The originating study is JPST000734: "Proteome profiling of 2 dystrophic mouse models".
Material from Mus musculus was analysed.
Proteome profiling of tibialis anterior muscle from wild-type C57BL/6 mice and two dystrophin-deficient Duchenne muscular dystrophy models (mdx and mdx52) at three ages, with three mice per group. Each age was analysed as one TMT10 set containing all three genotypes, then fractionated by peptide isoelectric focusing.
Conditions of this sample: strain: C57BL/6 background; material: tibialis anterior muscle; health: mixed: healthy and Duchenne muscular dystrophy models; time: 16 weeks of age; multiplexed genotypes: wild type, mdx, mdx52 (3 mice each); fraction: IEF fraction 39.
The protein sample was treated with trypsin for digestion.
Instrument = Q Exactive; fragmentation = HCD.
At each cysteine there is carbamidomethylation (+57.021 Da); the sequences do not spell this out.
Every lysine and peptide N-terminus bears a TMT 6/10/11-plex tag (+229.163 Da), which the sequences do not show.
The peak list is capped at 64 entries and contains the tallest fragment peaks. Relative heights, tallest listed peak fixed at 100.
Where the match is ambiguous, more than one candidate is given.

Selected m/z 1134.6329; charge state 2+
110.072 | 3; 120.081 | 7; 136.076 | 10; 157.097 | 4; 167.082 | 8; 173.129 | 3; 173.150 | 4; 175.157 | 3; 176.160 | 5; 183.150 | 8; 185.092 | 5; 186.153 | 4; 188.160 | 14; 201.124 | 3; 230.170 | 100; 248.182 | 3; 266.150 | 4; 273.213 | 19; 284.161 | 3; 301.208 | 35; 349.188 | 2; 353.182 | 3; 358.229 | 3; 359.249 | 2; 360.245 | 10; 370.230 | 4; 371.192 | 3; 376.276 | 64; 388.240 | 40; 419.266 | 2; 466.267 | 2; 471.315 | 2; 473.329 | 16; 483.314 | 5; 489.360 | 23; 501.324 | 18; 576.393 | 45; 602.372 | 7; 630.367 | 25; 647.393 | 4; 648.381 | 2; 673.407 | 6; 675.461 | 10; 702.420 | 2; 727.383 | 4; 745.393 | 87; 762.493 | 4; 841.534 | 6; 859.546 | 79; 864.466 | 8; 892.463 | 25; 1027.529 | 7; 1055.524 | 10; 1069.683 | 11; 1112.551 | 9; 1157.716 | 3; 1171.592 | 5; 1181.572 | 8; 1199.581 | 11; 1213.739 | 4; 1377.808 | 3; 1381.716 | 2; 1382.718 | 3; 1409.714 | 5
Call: ASLEDFYGSPIPSVSLK
Certainty: 0.99
Bonds covered: 15 of 16; Protein match: Adhesion G protein-coupled receptor E5 (Adgre5, Q9Z0M6); Protein positions: 424-440; Organism: Mus musculus; Stretches of unproven order: P10-I11
Ion assignments: 120.081 = imm F, 136.076 = imm Y, 157.097 = internal SP-CO, 167.082 = internal SP-H2O, 173.129 = internal SL-CO, 185.092 = internal SP, 201.124 = internal SL, 230.170 = cleaved tag, 266.150 = internal PSV-H2O, 273.213 = a1, 284.161 = internal PSV, 301.208 = b1, 359.249 = y1-NH3, 360.245 = a2, 370.230 = b2-H2O, 371.192 = internal PSVS, 376.276 = y1, 388.240 = b2, 473.329 = a3, 483.314 = b3-H2O, 489.360 = y2, 501.324 = b3, 576.393 = y3, 602.372 = a4, 630.367 = b4, 675.461 = y4, 727.383 = b5-H2O, 745.393 = b5, 762.493 = y5, 841.534 = y6-H2O, 859.546 = y6, 864.466 = a6, 892.463 = b6, 1027.529 = a7, 1055.524 = b7, 1069.683 = y8, 1112.551 = b8, 1171.592 = a9, 1181.572 = b9-H2O, 1199.581 = b9, 1213.739 = y10, 1381.716 = a11, 1382.718 = a11 13C, 1409.714 = b11